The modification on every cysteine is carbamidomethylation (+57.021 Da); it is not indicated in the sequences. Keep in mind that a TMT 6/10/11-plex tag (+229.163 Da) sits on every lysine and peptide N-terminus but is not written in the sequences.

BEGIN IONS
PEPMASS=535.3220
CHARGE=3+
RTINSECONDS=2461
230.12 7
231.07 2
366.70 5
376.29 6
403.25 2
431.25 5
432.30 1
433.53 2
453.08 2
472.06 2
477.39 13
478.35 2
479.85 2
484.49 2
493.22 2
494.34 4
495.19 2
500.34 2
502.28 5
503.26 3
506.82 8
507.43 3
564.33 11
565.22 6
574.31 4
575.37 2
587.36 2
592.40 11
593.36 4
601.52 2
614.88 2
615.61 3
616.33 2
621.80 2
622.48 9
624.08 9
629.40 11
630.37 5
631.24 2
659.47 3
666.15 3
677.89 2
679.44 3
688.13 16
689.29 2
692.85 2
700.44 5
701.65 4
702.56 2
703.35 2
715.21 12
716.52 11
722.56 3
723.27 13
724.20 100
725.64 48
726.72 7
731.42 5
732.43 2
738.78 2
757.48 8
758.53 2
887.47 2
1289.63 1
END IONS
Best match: GGSVVAGVRDTK
Conf.: 0.99
Molecular formula: C63[13C]8H124N18[15N]2O21; Monoisotopic mass: 1602.9459 Da; Mass error: -1.1 ppm; Share of listed intensity explained: 26%; From protein: NAD(P)-binding domain-containing protein (PCAL00307_LOCUS2133, A0A7S3ZL91); Position in protein: 73-84; Taxon: Pelagomonas calceolata; Measured neutral mass: 1602.944 Da
Fragment matches: 376.29 [y1] | 431.25 [b3] | 432.30 [b3 M+1] | 477.39 [y2] | 478.35 [y2 M+1] | 506.82 [b9^2+] | 564.33 [b10^2+] | 574.31 [y3-H2O] | 575.37 [y3-H2O M+1] | 592.40 [y3] | 593.36 [y3 M+1] | 614.88 [b11^2+] | 629.40 [b5] | 630.37 [b5 M+1] | 659.47 [y11^2+] | 700.44 [b6] | 731.42 [y4-NH3] | 732.43 [y4-NH3 M+1] | 757.48 [b7] | 758.53 [b7 M+1]

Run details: Material from Pelagomonas calceolata was analysed. Conditions of this sample: strain: CCMP1756; material: cells; medium: Aquil synthetic seawater; mixed conditions: iron replete, deplete and resupply at high and low light, day and night, plus pooled reference; fraction: 10. Proteins were cut into peptides with trypsin. Fragmentation: CID; instrument: LTQ Orbitrap Velos. MS2 resolution: low (0.5 m/z tolerance).